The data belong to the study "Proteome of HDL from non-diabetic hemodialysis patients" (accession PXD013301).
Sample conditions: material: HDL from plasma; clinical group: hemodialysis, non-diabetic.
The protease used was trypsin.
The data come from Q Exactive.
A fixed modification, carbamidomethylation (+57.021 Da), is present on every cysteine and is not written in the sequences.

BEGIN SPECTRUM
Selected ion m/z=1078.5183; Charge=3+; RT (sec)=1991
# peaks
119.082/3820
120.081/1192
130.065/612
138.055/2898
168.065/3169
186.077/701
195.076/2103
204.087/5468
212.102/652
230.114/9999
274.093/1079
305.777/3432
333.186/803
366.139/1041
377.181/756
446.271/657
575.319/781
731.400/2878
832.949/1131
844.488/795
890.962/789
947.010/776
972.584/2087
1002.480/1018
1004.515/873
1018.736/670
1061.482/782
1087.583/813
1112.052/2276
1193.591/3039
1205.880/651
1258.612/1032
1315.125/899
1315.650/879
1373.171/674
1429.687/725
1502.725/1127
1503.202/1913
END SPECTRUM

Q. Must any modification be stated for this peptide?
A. No, none.

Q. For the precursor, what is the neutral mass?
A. (m/z − 1.00728) × 3 = 3232.533 Da.

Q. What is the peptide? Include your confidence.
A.
- TQFNNNEYSQDLDAYNTKDKIGVELTGR	confident, 99%

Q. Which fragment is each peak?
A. F immonium at 120.081 | b2-H2O+ at 212.102 | b2+ at 230.114 | y3+ at 333.186 | b3+ at 377.181 | y4+ at 446.271 | y5+ at 575.319 | y7+ at 731.400 | y15++ at 832.949 | y8+ at 844.488 | y17++ at 947.010 | y9+ at 972.584 | y18++ at 1004.515 | y20++ at 1112.052 | y21++ at 1193.591 | y23++ at 1315.125 | y26++ at 1502.725

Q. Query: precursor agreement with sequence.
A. Theoretical m/z 1078.5164; mass error +1.8 ppm.

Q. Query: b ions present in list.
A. b2 and b3.

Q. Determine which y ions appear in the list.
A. y3, y4, y5, y7, y8, y9, y15, y17, y18, y20, y21, y23 and y26.

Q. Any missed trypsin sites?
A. Missed cleavages: 2; C-terminal to K18 and K20.